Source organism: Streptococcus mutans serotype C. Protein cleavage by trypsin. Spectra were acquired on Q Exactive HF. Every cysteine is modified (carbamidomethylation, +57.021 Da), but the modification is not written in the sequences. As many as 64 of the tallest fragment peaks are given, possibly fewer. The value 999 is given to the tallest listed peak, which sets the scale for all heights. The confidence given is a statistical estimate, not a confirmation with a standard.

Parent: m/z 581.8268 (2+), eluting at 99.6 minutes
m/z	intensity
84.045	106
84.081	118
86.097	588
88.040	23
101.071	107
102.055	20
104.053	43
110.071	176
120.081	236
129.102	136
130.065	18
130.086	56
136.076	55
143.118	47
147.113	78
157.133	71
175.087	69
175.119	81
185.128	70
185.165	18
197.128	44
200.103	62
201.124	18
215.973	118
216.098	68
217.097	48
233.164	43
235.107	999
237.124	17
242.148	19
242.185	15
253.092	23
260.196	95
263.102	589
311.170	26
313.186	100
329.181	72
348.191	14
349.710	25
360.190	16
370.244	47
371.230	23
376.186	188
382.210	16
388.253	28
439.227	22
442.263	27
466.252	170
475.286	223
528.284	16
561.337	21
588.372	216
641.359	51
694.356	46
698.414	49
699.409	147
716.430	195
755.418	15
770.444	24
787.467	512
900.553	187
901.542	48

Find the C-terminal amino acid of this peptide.
Lysine [K].

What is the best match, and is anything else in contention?
DFLAQLSQLK (prob. 0.99)

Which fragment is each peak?
147.113 [y1] | 260.196 [y2] | 388.253 [y3] | 475.286 [y4] | 588.372 [y5] | 716.430 [y6] | 787.467 [y7] | 900.553 [y8] | 263.102 [b2] | 376.186 [b3] | 129.102 [y1-H2O] | 130.086 [y1-NH3] | 242.185 [y2-H2O] | 370.244 [y3-H2O] | 371.230 [y3-NH3] | 698.414 [y6-H2O] | 699.409 [y6-NH3] | 349.710 [y6-H2O^2] | 770.444 [y7-NH3] | 442.263 [y8-NH3^2] | 88.040 [a1] | 235.107 [a2] | 348.191 [a3] | 157.133 [LA-CO internal] | 185.128 [LA internal] | 200.103 [AQ internal] | 201.124 [LS internal] | 216.098 [SQ internal] | 242.148 [QL internal] | 311.170 [QLS-H2O internal] | 313.186 [LAQ internal] | 329.181 [QLS internal] | 84.045 [imm(Q-NH3)] | 84.081 [imm(K-NH3)] | 86.097 [imm(L/I)] | 101.071 [imm(Q)] | 120.081 [imm(F)]

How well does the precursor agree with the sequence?
The computed m/z is 581.8270; the error is therefore -0.3 ppm.